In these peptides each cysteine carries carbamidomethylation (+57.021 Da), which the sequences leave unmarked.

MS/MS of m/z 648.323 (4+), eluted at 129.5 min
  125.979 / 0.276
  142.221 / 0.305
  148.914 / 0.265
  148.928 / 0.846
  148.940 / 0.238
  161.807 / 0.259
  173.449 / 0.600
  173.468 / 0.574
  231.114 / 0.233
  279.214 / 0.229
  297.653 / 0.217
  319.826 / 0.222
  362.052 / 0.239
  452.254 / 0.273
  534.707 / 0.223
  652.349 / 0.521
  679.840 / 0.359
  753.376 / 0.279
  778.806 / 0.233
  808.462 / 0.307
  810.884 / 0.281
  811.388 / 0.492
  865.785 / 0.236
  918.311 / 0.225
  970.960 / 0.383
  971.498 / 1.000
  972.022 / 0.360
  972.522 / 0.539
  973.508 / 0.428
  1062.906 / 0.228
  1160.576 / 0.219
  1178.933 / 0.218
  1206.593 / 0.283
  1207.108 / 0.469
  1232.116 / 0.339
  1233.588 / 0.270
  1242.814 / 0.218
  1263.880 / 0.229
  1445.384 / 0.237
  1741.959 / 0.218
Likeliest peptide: YLLMGGRYDFTPLMENPSAMRK
Match probability: 90%
Elemental formula: C115H180N30O32S3
Calculated mass: 2589.2542 Da
Bonds covered: 6 of 21
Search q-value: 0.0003
Precursor neutral mass: 2589.263 Da
Order taken from the database: Y1-G6, T11-P12, L13-K22
Peaks accounted for: 1160.576: z10; 679.840: z12++; 753.376: z13++; 810.884: z14++; 652.349: c6; 808.462: c7; 971.498: c8; 1233.588: c10; 811.388: z14++ M+1

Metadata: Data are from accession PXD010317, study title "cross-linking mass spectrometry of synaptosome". The sample was sourced from Mus musculus. Experimental condition: run type: fraction series; strain: C57BL/6; material: cerebellum; extract: synaptosome fraction; treatment: DSSO cross-linking; fraction: SCX fraction 19. Protease: trypsin. Acquisition details: instrument LTQ Orbitrap Elite, fragmentation ETD.